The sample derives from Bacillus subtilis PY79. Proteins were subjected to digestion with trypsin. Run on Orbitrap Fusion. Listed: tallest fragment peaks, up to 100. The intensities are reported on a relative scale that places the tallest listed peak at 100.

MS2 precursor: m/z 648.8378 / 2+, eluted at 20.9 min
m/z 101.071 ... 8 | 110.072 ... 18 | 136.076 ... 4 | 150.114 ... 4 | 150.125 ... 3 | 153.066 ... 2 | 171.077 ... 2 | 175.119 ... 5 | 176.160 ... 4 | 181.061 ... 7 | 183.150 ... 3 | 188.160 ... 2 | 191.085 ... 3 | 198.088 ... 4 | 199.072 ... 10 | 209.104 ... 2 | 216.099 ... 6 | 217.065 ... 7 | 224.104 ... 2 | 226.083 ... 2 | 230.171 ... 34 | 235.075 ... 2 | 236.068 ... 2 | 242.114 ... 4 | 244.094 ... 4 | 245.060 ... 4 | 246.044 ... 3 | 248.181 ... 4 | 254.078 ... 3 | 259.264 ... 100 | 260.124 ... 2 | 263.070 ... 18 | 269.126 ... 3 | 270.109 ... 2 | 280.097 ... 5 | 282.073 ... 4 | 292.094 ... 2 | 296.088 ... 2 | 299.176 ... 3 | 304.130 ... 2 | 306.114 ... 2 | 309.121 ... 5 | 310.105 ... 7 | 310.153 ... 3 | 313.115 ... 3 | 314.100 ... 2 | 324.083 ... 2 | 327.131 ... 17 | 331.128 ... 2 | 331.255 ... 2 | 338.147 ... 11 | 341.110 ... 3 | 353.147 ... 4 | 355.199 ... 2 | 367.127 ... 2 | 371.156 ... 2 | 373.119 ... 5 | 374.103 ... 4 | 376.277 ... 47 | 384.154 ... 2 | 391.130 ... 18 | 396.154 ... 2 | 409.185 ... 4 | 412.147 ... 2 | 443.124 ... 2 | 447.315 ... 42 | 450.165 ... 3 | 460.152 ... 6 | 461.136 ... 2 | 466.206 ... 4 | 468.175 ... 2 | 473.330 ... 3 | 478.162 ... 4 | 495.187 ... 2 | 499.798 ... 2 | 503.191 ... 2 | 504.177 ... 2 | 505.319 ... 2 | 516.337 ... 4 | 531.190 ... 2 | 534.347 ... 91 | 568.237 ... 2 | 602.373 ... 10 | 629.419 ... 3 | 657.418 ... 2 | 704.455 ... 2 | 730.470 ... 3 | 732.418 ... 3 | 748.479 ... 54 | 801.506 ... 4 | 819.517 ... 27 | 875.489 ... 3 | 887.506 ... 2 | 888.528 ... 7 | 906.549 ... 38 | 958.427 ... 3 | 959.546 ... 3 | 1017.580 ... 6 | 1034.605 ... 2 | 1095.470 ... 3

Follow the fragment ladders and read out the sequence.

A neutral mass of 1295.661 Da follows from the precursor at m/z 648.8378 with charge 2+.

y series, read from the C-terminus, beginning at water plus a proton (19.018):
y1 376.277: +357.259 = K(+229.16)
y2 447.315: +71.038 = A
y3 534.347: +87.032 = S
y5 748.479: +214.132 = a gap consistent with L/I + T
y6 819.517: +71.038 = A
y7 906.549: +87.032 = S
y8 1034.605: +128.056 = Q
From the last y ion up to MH+: 262.06 = a gap consistent with D + M(+15.99), or M + M

For the b series, read from the N-terminus and start from a proton (1.007):
b2 263.070: +262.063 = a gap consistent with D + M(+15.99), or M + M
b3 391.130: +128.060 = Q
b4 478.162: +87.032 = S

From these steps alone: [gap 262.063]QSA[gap 214.132]SAK(+229.16).

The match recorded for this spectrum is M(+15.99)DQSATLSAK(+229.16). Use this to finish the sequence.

Gap 262.063 -> M(+15.99)D (262.062)
Gap 214.132 -> TL (214.132)
Whole peptide: calculated 1295.659 Da, measured 1295.661.

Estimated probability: 99%
Peak identities: 376.277 -> y1 +K(+229.16), 447.315 -> y2 +A, 534.347 -> y3 +S, 748.479 -> y5 +TL, 819.517 -> y6 +A, 906.549 -> y7 +S, 1034.605 -> y8 +Q, 263.070 -> b2 +M(+15.99)D, 391.130 -> b3 +Q, 478.162 -> b4 +S, 516.337 -> y3-18, 629.419 -> y4-18, 730.470 -> y5-18, 801.506 -> y6-18, 1017.580 -> y8-17, 199.072 -> b2-64, 245.060 -> b2-18, 327.131 -> b3-64, 373.119 -> b3-18, 374.103 -> b3-17, 460.152 -> b4-18, 461.136 -> b4-17, 531.190 -> b5-18, 235.075 -> a2, 450.165 -> a4, 198.088 -> internal QS-18, 216.099 -> internal QS, 242.114 -> internal SAT-18, 244.094 -> internal DQ, 260.124 -> internal SAT, 313.115 -> internal DQS-18, 331.128 -> internal DQS, 101.071 -> imm. Q, 230.171 -> tag ion